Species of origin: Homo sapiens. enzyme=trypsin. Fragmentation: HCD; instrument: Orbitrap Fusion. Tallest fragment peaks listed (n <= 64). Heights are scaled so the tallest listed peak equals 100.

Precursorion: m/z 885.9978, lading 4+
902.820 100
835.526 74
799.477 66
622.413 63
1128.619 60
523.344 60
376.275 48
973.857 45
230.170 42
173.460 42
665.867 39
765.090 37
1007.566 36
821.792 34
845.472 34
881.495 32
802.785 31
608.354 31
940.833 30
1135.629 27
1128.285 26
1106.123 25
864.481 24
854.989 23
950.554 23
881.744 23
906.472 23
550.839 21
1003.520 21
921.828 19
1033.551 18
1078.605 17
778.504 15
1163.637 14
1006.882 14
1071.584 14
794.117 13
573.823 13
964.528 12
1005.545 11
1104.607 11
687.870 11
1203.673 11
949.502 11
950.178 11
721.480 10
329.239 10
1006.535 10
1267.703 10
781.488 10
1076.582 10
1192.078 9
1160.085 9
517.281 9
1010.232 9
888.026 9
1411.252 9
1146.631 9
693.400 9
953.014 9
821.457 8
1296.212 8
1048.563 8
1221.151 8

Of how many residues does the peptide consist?
25 residues long.

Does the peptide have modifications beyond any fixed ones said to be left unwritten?
The answer is yes: a TMT 6/10/11-plex tag on the N-terminus, a TMT 6/10/11-plex tag on K5, a TMT 6/10/11-plex tag on K11, deamidation on N19 and a TMT 6/10/11-plex tag on K25.

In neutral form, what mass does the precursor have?
The value is 3539.962 Da, the product of (m/z − 1.00728) and 4.

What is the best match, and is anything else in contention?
{"(+229.16)-VGELK(+229.16)DDDFEK(+229.16)ISELGAGN(+0.98)GGVVFK(+229.16)": "high"}

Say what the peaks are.
230.170 cleaved tag | 329.239 b1 | 376.275 y1 | 523.344 y2 | 550.839 b6^2 | 608.354 b7^2 | 622.413 y3 | 665.867 b8^2 | 721.480 y4 | 765.090 b14^3 | 778.504 y5 | 802.785 b15^3 | 821.792 b16^3 | 835.526 y6 | 845.472 b17^3 | 864.481 b18^3 | 881.495 precursor-H2O^4 | 881.744 precursor-NH3^4 | 902.820 b19^3 | 921.828 b20^3 | 940.833 b21^3 | 950.554 y7 | 973.857 b22^3 | 1006.882 b23^3 | 1007.566 y8 | 1071.584 y24^3 | 1078.605 y9 | 1106.123 y17^2 | 1135.629 y10 | 1163.637 y18^2 | 1203.673 b15^2 | 1221.151 y19^2 | 1267.703 b17^2 | 1296.212 b18^2

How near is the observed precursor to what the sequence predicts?
The calculated m/z equals 885.9956; accordingly, the error equals +2.4 ppm.

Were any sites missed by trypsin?
Missed sites: 2, after K5 and K11.